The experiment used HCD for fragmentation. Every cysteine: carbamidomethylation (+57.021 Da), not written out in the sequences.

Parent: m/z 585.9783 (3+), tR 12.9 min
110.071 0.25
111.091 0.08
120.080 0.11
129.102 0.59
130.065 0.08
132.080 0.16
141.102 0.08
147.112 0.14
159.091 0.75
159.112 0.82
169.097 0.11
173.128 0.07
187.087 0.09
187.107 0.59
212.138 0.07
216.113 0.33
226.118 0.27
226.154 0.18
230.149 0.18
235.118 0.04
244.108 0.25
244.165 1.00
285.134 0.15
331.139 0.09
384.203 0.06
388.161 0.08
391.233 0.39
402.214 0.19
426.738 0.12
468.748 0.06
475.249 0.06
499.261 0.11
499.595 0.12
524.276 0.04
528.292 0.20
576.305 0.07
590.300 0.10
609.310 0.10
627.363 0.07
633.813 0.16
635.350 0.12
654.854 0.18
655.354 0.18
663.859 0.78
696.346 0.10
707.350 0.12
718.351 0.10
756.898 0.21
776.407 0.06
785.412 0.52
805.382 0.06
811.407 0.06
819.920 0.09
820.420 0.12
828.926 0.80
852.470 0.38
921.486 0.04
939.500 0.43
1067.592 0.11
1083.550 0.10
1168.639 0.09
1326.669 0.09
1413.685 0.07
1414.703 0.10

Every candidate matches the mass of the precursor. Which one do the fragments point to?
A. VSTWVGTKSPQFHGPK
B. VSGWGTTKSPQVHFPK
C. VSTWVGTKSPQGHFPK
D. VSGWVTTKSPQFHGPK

Option B. Count of matched b and y ions: 6 for A, 15 for B, 8 for C and 7 for D.

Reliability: 0.99
Ions assigned: H immonium 110.071 | F immonium 120.080 | y1-H2O 129.102 | y1 147.112 | W immonium 159.091 | a2 159.112 | b2-H2O 169.097 | b2 187.107 | internal TK-H2O 212.138 | internal GW-CO 216.113 | b3-H2O 226.118 | y2-H2O 226.154 | internal TK 230.149 | internal GW 244.108 | y2 244.165 | internal HF 285.134 | internal SGW 331.139 | internal VHF 384.203 | internal SGWG 388.161 | y3 391.233 | y7^2 426.738 | y4 528.292 | internal PQVHF 609.310 | y5 627.363 | y11^2 635.350 | y12-H2O^2 654.854 | y12-H2O^2 isotope 655.354 | y12^2 663.859 | y14-H2O^2 776.407 | y14^2 785.412 | y15-H2O^2 819.920 | y15-NH3^2 820.420 | y15^2 828.926 | y7 852.470 | y8-H2O 921.486 | y8 939.500 | y9 1067.592 | y10 1168.639